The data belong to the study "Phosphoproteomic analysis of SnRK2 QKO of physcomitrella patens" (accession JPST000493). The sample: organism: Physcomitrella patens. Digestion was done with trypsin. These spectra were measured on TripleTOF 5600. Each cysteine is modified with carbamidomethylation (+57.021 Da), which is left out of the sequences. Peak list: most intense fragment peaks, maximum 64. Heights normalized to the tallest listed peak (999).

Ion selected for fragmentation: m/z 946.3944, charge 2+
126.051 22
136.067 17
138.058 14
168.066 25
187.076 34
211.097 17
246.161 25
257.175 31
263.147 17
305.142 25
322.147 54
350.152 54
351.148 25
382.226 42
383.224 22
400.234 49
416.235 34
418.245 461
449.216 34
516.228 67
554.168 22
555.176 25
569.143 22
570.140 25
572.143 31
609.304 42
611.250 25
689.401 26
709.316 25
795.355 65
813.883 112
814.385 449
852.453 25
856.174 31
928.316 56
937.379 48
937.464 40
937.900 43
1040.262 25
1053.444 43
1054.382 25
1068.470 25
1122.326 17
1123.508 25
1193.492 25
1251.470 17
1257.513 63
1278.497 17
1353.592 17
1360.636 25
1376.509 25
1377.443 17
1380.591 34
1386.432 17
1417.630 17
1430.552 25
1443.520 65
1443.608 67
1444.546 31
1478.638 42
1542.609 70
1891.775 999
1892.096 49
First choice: WYVGEGM[Oxidation]EEGEFSEAR [likely, 75%]
Measured neutral mass: 1890.774 Da
Interpreted peaks: y2 +AR (246.161) | y5 +FSE (609.304) | y7 +GE (795.355) | y9 +EE (1053.444) | y11 +GM[Oxidation] (1257.513) | y14 +VGE (1542.609) | b2 +WY (350.152) | b3 +V (449.216) | b12 (1430.552) | y14-CH4SO (1478.638) | prec-H2O 2+ (937.379) | prec (1891.775)